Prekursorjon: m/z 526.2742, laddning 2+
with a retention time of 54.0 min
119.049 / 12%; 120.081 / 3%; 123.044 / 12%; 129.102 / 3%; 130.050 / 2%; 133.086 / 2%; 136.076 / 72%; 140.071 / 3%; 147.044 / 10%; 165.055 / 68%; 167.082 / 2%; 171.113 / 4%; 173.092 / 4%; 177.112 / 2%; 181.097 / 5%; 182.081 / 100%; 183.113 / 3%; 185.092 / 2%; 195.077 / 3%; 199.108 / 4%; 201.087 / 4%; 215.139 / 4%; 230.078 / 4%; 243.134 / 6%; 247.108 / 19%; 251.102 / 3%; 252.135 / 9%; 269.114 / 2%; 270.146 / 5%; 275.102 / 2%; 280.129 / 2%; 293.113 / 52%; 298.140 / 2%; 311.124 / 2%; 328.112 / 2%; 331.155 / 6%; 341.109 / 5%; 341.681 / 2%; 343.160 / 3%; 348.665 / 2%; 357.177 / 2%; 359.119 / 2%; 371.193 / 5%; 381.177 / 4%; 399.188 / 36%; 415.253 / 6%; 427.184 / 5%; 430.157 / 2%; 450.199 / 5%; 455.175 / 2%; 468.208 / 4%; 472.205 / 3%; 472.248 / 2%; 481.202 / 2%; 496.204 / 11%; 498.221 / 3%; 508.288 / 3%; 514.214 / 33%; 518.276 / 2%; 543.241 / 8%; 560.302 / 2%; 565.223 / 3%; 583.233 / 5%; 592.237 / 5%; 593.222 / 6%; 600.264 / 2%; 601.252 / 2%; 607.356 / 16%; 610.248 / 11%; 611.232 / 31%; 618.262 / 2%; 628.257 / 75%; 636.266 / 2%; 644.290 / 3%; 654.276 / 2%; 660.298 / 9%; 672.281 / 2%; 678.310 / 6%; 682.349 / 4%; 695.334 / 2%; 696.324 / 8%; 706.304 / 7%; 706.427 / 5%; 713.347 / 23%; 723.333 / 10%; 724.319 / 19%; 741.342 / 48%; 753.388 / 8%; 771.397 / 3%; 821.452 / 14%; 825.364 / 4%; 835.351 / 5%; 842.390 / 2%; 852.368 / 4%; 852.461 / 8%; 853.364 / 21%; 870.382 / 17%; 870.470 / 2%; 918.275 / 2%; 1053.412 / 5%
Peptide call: ETDVVRAVY (0.99)
Molecular formula: C46H74N12O16; Calculated mass: 1050.5346 Da; Precursor error: -0.7 ppm; Intensity explained: 25%; Bonds covered: 6 of 8; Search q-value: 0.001; Protein match: Transcription elongation factor A N-terminal and central domain-containing protein (TCEANC, Q8N8B7); Taxon: Homo sapiens; Neutral mass: 1050.534 Da; Residues whose order the peaks leave open: E1-T2, R6-A7
Annotated peaks: 136.076 is immonium Y | 182.081 is y1 | 328.112 is b3-H2O | 341.681 is b6-H2O(2+) | 427.184 is b4-H2O | 508.288 is y4 | 607.356 is y5 | 682.349 is b6-H2O | 706.427 is y6 | 753.388 is b7-H2O | 771.397 is b7 | 821.452 is y7 | 852.461 is b8-H2O | 870.470 is b8
Probably co-isolated: PTAEDNLEY [z=2] - 199.108 is b2 | 270.146 is b3 | 311.124 is y2 | 399.188 is b4 | 514.214 is b5 | 628.257 is b6 | 741.342 is b7 | 870.382 is b8

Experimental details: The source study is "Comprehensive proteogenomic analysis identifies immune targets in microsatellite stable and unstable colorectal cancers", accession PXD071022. This one is from Homo sapiens. The sample: material: primary tumor tissue (colon); clinical group: colorectal signet ring cell carcinoma; extract: HLA class I peptides (W6/32 immunoprecipitation). Proteolytic digestion was not part of the sample preparation. The instrument was Orbitrap Ascend.